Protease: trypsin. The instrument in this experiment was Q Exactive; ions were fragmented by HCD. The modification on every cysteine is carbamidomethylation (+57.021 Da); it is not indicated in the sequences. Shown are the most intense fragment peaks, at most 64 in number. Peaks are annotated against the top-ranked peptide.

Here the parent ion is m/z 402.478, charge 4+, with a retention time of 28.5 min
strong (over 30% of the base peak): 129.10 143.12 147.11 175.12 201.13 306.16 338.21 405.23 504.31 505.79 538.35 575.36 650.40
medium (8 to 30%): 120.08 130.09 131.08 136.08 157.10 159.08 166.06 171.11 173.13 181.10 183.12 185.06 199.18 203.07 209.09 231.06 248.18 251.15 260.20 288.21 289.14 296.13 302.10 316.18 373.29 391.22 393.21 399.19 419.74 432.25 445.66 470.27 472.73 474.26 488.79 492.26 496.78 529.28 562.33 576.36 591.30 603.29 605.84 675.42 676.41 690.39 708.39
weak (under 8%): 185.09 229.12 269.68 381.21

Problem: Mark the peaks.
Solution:
  175.12 y1 +R
  288.21 y2 +I
  538.35 y4 +HI
  269.68 y4^2+
  675.42 y5 +H
  338.21 y5^2+
  419.74 y6^2+ +Y
  470.27 y7^2+ +T
  505.79 y8^2+ +A
  562.33 y9^2+ +L
  605.84 y10^2+ +S
  171.11 b2 +GI
  496.78 y8-H2O^2+
  143.12 a2
  136.08 Imm-Y

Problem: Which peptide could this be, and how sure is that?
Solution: GIEPSLATYHHIIR
Probability: 99%